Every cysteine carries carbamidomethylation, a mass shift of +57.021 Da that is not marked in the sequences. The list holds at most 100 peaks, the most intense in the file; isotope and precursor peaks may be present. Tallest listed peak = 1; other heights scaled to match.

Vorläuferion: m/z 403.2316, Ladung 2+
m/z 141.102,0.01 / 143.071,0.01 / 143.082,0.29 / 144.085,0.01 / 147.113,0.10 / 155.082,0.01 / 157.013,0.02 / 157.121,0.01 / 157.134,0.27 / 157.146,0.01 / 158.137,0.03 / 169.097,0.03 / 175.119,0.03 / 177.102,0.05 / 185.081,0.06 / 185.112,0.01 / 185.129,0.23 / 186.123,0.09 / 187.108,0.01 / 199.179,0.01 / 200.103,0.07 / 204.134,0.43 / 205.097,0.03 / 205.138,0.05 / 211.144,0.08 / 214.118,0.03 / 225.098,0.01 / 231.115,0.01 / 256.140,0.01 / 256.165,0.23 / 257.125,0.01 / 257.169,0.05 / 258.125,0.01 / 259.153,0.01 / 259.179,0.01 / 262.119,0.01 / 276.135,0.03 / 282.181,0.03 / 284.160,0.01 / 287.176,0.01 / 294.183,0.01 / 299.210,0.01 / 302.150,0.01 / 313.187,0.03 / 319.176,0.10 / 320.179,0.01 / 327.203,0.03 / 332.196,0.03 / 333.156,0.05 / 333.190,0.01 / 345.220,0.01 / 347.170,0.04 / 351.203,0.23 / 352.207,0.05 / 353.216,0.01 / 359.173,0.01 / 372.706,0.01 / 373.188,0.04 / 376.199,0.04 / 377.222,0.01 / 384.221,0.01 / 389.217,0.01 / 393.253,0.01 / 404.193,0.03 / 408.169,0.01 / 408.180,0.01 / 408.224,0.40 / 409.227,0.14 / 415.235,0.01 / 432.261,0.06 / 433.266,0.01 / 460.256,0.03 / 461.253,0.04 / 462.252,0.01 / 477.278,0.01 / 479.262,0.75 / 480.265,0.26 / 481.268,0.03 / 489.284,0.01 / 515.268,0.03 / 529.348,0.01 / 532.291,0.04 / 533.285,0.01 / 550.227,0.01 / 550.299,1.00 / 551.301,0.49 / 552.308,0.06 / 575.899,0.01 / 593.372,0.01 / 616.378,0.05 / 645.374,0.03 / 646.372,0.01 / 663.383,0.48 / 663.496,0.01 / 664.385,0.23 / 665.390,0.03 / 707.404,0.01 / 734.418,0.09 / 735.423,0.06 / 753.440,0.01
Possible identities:
#1 AALAAGFGK | 0.99
Modified residues: none
Chemical formula: C37H60N10O10
Monoisotopic mass: 804.4494 Da
Matched intensity: 85%
Bond coverage: 8 of 8
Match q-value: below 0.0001
Protein match: Microtubule-binding protein (B9G79_12885, A0A1Z3NAC3)
Location: 314-322
Species: Bdellovibrio bacteriovorus
Neutral mass: 804.449 Da
Order not fixed by the main ion series: none
Peaks accounted for: 550.299 y6+, 479.262 y5+, 551.301 y6+ isotope, 663.383 y7+, 204.134 y2+, 408.224 y4+, 143.082 b2+, 157.134 int(AL-CO), 480.265 y5+ isotope, 185.129 int(AL), 351.203 y3+, 664.385 y7+ isotope, 256.165 b3+, 409.227 y4+ isotope, 147.113 y1+, 186.123 y2-H2O+, 734.418 y8+, 200.103 int(AAG), 735.423 y8+ isotope, 552.308 y6+ 2nd isotope, 205.138 y2+ isotope, 257.169 b3+ isotope, 333.156 int(AGFG), 177.102 int(GF-CO), 352.207 y3+ isotope, 347.170 int(AAGF), 313.187 int(LAAG), 332.196 y7++, 481.268 y5+ 2nd isotope, 665.390 y7+ 2nd isotope, 276.135 int(AGF), 158.137 int(AL-CO) isotope, 327.203 b4+, 205.097 int(GF), 333.190 y3-H2O+, 262.119 int(GFG), 187.108 y2-NH3+, 144.085 b2+ isotope, 299.210 a4+

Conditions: Experimental condition: organism: Bdellovibrio bacteriovorus; material: cells; extract: whole cell extract; method: Q Exactive, HCD, 120 min gradient. The peptides come from proteins digested with trypsin. Fragmented by HCD.